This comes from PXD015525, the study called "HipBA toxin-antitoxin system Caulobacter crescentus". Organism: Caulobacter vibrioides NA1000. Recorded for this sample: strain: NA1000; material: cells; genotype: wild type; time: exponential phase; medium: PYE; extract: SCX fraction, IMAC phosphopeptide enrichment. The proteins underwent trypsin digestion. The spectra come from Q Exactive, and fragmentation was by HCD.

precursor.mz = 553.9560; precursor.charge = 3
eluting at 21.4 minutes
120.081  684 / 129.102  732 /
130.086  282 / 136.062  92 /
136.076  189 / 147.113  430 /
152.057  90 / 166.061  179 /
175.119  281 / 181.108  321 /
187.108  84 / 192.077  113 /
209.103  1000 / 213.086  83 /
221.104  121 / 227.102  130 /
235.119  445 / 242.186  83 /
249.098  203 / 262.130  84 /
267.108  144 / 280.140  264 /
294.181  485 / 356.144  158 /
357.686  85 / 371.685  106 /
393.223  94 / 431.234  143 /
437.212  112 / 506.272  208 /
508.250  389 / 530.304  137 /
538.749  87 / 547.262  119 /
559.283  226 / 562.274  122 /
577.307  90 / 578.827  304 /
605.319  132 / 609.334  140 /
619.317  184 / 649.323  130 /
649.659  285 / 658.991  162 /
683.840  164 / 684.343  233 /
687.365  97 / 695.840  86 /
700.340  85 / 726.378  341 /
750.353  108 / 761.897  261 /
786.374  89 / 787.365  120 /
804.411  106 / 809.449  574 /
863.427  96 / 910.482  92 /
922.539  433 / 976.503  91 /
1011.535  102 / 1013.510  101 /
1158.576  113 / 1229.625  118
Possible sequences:
* HAAIDRFVTPEEFK, 99%
Monoisotopic mass: 1658.8417 Da
Precursor error: +2.7 ppm
Matched intensity: 51%
Bond coverage: 10 of 13
Species: Caulobacter vibrioides
Measured neutral mass: 1658.846 Da
Order taken from the database: R6-V8, P10-E11
Matched peaks: 120.081 is imm F, 129.102 is y1-H2O, 130.086 is y1-NH3, 147.113 is y1, 181.108 is a2, 209.103 is b2, 227.102 is int PE, 262.130 is b3-H2O, 280.140 is b3, 294.181 is y2, 356.144 is int PEE, 393.223 is b4, 506.272 is b9^2+, 508.250 is b5, 619.317 is b11^2+, 649.323 is y5, 683.840 is b12^2+, 684.343 is b12^2+ M+1, 726.378 is y12^2+, 761.897 is y13^2+, 910.482 is b8, 1011.535 is b9